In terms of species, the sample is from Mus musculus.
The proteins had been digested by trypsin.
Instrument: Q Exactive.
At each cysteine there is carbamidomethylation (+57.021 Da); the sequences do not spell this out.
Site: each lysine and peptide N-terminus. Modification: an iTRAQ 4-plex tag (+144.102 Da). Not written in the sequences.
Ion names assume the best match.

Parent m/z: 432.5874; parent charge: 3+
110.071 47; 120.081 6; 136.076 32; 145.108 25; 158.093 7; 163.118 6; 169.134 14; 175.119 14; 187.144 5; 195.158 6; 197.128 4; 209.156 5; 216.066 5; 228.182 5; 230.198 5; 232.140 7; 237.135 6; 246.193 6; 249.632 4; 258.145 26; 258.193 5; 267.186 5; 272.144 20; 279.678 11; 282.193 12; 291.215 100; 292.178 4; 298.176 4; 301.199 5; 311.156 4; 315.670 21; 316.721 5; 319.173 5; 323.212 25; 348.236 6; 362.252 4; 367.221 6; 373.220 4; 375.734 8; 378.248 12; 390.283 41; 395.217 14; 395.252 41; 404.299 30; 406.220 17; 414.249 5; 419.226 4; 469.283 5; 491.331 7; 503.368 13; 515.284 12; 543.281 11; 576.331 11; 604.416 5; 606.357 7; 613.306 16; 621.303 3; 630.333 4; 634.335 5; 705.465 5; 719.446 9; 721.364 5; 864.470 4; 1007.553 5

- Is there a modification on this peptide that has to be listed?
  No modification to report.

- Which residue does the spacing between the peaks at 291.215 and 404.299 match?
  A residue mass of 113.084, that of leucine or isoleucine (L/I), matches the observed gap of 113.084.

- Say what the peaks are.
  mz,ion
136.076,imm. Y
145.108,whole tag
291.215,y1
315.670,b4++
404.299,y2
469.283,y6++
503.368,y3
613.306,b4-NH3
630.333,b4

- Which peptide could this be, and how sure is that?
  1) VDRDYVLK	0.90

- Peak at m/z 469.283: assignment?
  m/z 469.283 is assigned as y6++, that is, the last 6 residues (RDYVLK), charge 2+.